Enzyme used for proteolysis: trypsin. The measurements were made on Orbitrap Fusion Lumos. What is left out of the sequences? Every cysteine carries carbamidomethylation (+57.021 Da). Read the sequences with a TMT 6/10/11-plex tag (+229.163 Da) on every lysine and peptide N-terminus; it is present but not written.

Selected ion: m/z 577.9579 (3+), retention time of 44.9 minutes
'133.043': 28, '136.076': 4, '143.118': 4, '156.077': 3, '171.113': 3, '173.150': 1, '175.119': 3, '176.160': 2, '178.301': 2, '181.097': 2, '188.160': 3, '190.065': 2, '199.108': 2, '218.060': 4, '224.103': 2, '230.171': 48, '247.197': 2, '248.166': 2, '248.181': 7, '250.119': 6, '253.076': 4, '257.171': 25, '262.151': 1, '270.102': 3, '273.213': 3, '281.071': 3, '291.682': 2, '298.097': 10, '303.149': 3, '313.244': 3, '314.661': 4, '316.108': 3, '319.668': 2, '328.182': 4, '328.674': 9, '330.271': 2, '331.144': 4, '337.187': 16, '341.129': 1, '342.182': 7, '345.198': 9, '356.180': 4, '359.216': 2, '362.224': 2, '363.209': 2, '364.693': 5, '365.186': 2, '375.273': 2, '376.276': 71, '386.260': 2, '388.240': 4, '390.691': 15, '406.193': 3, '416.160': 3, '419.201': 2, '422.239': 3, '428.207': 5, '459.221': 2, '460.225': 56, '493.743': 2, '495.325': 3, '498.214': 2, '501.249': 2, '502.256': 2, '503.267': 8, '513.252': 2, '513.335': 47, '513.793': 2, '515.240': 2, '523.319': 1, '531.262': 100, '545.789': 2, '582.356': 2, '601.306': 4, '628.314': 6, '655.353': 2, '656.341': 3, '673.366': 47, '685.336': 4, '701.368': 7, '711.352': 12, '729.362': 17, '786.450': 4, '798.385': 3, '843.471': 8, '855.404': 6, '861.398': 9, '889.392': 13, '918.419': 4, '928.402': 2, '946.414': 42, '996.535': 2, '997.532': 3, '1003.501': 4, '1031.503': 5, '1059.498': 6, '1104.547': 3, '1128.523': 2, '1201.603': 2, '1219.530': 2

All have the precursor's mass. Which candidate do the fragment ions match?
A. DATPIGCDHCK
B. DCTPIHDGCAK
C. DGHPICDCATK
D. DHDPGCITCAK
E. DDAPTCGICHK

Choice E (DDAPTCGICHK). Matched b and y ions: 5 for A, 2 for B, 2 for C, 2 for D and 22 for E.

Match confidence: confident, 99%
Annotated peaks:
  133.043 imm(C(cam))
  143.118 GI-CO internal
  171.113 GI internal
  181.097 PT-H2O internal
  190.065 CG-CO internal
  199.108 PT internal
  218.060 CG internal
  230.171 whole tag
  257.171 y2 2+
  270.102 CH-CO internal
  298.097 CH internal
  328.674 y3-NH3 2+
  331.144 CGI internal
  337.187 y3 2+
  345.198 b1
  376.276 y1
  416.160 PTCG internal
  422.239 y5 2+
  460.225 b2
  493.743 y6-NH3 2+
  495.325 y2-H2O
  502.256 y6 2+
  503.267 a3
  513.252 b3-H2O
  513.335 y2
  531.262 b3
  601.306 y8 2+
  628.314 b4
  655.353 y3-H2O
  656.341 y3-NH3
  673.366 y3
  685.336 y10-H2O 2+
  701.368 a5
  711.352 b5-H2O
  729.362 b5
  786.450 y4
  843.471 y5
  861.398 a6
  889.392 b6
  918.419 a7
  928.402 b7-H2O
  946.414 b7
  1003.501 y6
  1031.503 a8
  1059.498 b8
  1104.547 y7
  1201.603 y8
  1219.530 b9